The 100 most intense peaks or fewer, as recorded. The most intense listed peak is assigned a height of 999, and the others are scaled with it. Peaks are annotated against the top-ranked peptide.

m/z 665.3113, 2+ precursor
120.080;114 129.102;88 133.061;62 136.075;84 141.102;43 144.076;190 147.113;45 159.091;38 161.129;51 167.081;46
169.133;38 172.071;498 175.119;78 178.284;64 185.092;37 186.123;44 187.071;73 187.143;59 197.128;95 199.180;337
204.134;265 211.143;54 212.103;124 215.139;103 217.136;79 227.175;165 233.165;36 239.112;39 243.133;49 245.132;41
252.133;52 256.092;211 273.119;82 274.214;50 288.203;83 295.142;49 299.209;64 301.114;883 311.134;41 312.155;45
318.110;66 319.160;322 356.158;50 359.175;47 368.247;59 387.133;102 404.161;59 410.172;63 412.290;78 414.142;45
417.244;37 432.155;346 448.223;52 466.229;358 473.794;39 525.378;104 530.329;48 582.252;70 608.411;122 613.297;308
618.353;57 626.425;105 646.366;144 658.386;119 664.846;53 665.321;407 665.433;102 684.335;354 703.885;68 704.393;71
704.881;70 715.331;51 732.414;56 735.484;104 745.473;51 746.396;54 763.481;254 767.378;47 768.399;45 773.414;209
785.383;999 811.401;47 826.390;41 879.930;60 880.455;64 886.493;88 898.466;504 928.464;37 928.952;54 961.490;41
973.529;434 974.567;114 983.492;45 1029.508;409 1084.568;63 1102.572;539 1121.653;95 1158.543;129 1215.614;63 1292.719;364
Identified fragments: 120.080 F immonium, 129.102 y1-H2O, 144.076 a2, 147.113 y1, 172.071 b2, 186.123 y2-H2O, 187.071 int(GE), 187.143 int(IT-CO), 197.128 int(IT-H2O), 204.134 y2, 215.139 int(IT), 217.136 int(MI-CO), 245.132 int(MI), 273.119 a3, 295.142 int(FF), 301.114 b3, 318.110 int(GEM), 319.160 y3, 404.161 a4, 410.172 int(FFD), 414.142 b4-H2O, 432.155 b4, 448.223 y4-H2O, 466.229 y4, 613.297 y5, 684.335 y6, 767.378 y7-H2O, 785.383 y7, 880.455 y8-H2O, 898.466 y8, 1029.508 y9, 1158.543 y10
ID: [Carbamidomethyl]-GGEMITAFFDGK (prob. 0.70)

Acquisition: The sample was obtained from Mus musculus. The sample: strain: EGFP-SSC cell line; material: spermatogonial stem cell lysate; treatment: H3K9me2 peptide bait; time: 48 h differentiation co-culture; extract: biotin-streptavidin peptide pull-down, on-bead digest. Protease used: trypsin. Acquired on Orbitrap Fusion Lumos. Multiply charged fragments may be listed at their singly charged m/z, since the data were charge-deconvoluted.